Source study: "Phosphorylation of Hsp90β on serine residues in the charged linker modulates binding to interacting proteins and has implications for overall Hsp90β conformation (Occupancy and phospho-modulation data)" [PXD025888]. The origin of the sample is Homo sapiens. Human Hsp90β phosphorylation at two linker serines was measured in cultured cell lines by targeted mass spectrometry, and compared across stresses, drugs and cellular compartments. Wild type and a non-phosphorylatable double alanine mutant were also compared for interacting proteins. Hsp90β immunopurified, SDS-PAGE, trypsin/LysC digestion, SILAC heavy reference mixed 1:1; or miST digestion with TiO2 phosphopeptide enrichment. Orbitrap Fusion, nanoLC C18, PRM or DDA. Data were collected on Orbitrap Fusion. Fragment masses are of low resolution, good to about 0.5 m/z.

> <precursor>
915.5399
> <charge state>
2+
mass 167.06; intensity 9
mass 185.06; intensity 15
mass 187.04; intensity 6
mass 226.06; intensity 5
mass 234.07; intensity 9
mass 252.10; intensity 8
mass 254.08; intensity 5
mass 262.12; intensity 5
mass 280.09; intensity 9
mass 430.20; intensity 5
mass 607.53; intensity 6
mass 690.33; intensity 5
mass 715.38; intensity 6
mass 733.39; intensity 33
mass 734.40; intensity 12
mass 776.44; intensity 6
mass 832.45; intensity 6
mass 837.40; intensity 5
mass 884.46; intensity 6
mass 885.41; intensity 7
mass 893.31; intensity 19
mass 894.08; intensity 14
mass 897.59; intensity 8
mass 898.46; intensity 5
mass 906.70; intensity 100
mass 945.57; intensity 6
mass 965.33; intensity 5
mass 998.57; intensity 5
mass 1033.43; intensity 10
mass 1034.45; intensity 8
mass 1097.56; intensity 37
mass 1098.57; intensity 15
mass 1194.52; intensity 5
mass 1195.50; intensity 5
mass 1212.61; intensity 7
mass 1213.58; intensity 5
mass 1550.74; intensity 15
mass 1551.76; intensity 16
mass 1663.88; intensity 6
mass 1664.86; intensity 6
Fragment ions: no ion series assigned
Peptide: no reliable match
Neutral mass: 1829.065 Da